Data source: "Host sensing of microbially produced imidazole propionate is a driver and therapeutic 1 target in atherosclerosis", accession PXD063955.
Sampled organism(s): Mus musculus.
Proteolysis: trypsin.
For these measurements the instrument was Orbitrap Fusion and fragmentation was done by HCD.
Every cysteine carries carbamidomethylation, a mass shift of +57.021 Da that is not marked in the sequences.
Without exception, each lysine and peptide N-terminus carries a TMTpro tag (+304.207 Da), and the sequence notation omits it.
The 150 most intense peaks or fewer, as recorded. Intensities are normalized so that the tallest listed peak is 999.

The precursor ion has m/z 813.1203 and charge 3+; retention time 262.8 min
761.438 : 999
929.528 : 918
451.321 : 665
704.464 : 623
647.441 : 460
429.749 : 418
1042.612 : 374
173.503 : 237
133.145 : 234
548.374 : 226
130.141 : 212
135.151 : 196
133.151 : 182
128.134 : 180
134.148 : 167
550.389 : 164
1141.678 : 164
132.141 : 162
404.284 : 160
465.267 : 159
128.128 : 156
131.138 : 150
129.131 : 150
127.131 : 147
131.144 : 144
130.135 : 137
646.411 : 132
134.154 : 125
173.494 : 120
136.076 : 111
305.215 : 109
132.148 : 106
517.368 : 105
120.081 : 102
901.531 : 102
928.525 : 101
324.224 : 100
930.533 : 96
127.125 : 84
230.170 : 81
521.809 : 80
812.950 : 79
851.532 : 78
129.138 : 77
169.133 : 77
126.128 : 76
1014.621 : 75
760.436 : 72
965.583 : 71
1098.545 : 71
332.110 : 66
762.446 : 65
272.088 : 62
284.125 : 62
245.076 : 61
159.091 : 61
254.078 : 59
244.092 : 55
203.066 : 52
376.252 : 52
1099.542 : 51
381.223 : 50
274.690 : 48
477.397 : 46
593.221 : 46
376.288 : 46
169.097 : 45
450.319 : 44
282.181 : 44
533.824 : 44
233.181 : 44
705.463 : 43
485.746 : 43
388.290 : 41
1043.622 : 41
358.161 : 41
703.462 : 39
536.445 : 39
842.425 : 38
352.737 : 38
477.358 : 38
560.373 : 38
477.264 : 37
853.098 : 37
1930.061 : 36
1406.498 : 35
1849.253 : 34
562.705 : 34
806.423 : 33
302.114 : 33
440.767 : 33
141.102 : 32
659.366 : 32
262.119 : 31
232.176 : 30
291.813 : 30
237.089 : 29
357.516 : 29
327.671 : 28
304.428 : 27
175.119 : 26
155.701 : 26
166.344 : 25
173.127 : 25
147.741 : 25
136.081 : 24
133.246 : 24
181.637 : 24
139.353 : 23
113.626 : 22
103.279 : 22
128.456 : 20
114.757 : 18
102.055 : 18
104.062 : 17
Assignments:
y1 451.321
y2 550.389
y3 647.441
y3^2 324.224
y4 704.464
y4^2 352.737
y5 851.532
y6 965.583
b1 404.284
b2 517.368
b3 646.411
b4 761.438
b6 929.528
b7 1042.612
b8 1141.678
a1 376.288
a6 901.531
a7 1014.621
internal PA-CO 141.102
internal PA 169.097
internal SD 203.066
internal EN 244.092
internal ED 245.076
internal NF 262.119
internal PAI 282.181
internal DPA 284.125
internal SDE 332.110
internal LED 358.161
Imm-E 102.055
Imm-F 120.081
tag ion 305.215
tag reporter 126.128
tag reporter 127.125
tag reporter 127.131
tag reporter 128.128
tag reporter 128.134
tag reporter 129.131
tag reporter 129.138
tag reporter 130.135
tag reporter 130.141
tag reporter 131.138
tag reporter 131.144
tag reporter 132.141
tag reporter 132.148
tag reporter 133.145
tag reporter 133.151
tag reporter 134.148
tag reporter 134.154
tag reporter 135.151
y4 isotope 705.463
b4 isotope 762.446
b6 isotope 930.533
b7 isotope 1043.622
Match: VLEDPAIVSDENFGPVK, 99%
Mods: only the fixed ones; Formula: C98[13C]14H179N21[15N]4O34; Calculated monoisotopic mass: 2436.3397 Da; Precursor error: -0.3 ppm; Matched intensity: 72%; Bond coverage: 13 of 16; Protein match: NAD kinase (Nadk, P58058); Position in protein: 143-159; Neutral mass: 2436.339 Da